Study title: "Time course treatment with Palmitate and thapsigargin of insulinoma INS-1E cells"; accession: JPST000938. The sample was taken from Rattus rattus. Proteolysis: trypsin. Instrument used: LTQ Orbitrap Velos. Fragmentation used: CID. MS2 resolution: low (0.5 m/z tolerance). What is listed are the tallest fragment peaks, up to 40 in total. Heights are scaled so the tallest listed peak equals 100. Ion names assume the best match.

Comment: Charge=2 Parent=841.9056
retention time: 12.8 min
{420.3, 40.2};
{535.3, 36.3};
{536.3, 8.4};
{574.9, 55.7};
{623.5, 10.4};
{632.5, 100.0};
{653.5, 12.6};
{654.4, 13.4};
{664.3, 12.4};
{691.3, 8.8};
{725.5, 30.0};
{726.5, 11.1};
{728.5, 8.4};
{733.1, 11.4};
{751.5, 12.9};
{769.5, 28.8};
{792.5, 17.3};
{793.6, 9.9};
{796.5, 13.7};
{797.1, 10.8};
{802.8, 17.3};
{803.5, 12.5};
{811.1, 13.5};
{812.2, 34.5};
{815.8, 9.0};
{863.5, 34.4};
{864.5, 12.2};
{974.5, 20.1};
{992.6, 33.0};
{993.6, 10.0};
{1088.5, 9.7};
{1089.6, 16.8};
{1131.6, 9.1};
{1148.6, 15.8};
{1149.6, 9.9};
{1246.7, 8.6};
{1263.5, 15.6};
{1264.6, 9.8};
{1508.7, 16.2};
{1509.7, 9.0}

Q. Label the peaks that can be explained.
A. b_1 at 420.3, b_2 at 535.3, b_2 M+1 at 536.3, y_9(2+) at 574.9, y_10-H2O(2+) at 623.5, y_10(2+) at 632.5, y_5 at 664.3, b_3 at 691.3, y_6 or a_4 at 792.5, b_4-NH3 at 803.5, y_7 at 863.5, y_7 M+1 at 864.5, y_8-H2O at 974.5, y_8 at 992.6, y_8 M+1 at 993.6, b_7-H2O at 1088.5, b_7-NH3 at 1089.6, y_9-NH3 at 1131.6, y_9 at 1148.6, y_9 M+1 at 1149.6, y_10-NH3 at 1246.7, y_10 at 1263.5, y_10 M+1 at 1264.6, b_10 at 1508.7, b_10 M+1 at 1509.7

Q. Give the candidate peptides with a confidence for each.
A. [iTRAQ8plex]-DDREAQSIC[Carbamidomethyl]ER, probability 99%

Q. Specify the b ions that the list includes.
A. b1, b2, b3 and b10.

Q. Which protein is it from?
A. AP-1 complex subunit beta-1 (Ap1b1, P52303, Rattus norvegicus), residues 233 to 243; number of other genes with the same peptide: 1.

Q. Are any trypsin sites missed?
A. The number of missed sites is 1: after R3.

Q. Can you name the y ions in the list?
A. y5, y7, y8, y9 and y10.